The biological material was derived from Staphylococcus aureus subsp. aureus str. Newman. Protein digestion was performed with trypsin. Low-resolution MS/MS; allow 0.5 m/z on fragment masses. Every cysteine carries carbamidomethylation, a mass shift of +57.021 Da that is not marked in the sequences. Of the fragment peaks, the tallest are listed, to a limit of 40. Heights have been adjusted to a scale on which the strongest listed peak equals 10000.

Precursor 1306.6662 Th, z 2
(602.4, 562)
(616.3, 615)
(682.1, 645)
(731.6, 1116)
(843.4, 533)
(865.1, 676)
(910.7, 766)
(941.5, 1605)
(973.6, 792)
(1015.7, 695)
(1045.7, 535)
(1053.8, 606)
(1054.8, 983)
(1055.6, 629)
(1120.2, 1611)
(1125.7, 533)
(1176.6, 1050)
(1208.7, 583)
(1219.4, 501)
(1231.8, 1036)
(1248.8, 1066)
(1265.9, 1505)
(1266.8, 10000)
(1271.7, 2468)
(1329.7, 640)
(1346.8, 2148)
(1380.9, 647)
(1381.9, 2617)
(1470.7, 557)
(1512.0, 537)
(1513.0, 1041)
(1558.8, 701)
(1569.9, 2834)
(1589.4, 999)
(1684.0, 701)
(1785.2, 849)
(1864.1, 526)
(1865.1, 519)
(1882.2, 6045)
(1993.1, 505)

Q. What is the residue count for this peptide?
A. 24 residues long.

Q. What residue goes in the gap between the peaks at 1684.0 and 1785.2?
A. The observed gap, 101.2, agrees with the residue mass of threonine (T), 101.0.

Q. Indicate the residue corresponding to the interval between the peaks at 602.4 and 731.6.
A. Measured gap 129.2 versus residue mass 129.0: a match to glutamate (E).

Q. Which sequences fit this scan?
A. FLILDEPTNGMDPDGSIDVLTTIK[Label:13C(6)15N(2)] - 0.99

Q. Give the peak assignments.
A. b5 (602.4); b6 (731.6); y8 (910.7); y18^2 (941.5); a9 (1015.7); y10 (1054.8); y21^2 (1120.2); y22^2 (1176.6); b11 (1231.8); y12-H2O (1248.8); y12 (1266.8); b12-NH3 (1329.7); b12 (1346.8); y13 (1381.9); y14 (1513.0); b14 (1558.8); y15 (1569.9); y16 (1684.0); y17 (1785.2); y18-H2O (1864.1); y18 (1882.2); y19-H2O (1993.1)

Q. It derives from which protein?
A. ABC transporter ATP-binding protein (NWMN_1867, A0A0H3K9G3), residues 140 to 163.

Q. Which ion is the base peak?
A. Ion y12 is the peak at m/z 1266.8: the last 12 residues (PDGSIDVLTTIK), charge 1+.